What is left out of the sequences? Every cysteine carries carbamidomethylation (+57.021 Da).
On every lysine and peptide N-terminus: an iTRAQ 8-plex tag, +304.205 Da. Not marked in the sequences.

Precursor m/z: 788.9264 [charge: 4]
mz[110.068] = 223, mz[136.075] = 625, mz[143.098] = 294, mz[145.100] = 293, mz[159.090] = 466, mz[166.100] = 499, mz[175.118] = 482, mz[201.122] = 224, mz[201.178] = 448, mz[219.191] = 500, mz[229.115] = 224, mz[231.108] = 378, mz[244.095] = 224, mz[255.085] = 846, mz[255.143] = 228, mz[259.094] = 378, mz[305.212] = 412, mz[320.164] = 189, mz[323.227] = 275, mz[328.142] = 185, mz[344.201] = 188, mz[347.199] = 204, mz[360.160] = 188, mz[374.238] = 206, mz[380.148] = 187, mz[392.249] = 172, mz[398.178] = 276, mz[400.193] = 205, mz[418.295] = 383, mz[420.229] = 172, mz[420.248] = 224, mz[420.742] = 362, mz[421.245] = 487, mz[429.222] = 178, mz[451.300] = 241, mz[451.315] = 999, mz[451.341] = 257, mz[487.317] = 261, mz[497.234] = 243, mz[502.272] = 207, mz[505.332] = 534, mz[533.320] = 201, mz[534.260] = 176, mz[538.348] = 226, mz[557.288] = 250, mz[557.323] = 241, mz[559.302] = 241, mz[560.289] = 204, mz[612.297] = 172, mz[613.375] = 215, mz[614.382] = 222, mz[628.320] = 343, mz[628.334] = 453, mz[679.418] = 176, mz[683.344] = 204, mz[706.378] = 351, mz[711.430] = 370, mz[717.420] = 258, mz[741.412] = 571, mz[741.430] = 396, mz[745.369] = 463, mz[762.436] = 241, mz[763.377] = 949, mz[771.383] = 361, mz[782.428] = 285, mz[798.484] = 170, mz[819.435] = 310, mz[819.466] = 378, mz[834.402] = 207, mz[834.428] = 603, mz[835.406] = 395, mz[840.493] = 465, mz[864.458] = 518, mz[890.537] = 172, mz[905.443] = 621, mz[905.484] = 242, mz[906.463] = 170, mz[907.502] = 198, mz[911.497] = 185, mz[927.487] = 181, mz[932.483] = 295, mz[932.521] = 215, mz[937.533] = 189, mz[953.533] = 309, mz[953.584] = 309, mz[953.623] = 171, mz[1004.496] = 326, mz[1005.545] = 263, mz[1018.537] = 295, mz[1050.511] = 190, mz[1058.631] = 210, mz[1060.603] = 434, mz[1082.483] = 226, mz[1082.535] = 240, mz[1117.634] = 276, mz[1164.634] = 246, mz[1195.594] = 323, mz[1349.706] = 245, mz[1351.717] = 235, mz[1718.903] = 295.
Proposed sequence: N[Deamidated]HAIVLPDAN[Deamidated]VDATLNALVAAGFGAAGQR
Confidence: 0.40
Other candidates: N[Deamidated]HAIVLPDANVDATLNALVAAGFGAAGQR via the M+1 peak (0.40); N[Deamidated]HAIVLPDANVDATLN[Deamidated]ALVAAGFGAAGQR (0.10)
Measured neutral mass: 3151.676 Da
Fragment annotation for the first candidate:
- y8, 763.377
- y10, 905.443
- y9, 834.428
- b4, 741.412
- y1, 175.118
- b5, 840.493
- b3, 628.334
- whole tag, 305.212
- b5^2+, 420.742
- b6, 953.584
- b17^2+, 1018.537
- b2, 557.288
- y6, 559.302
- b10, 1351.717
- y5, 502.272
- a1, 392.249

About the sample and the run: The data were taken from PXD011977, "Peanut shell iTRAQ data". Source species: Arachis hypogaea. Digestion: trypsin. Spectrometer: TripleTOF 5600.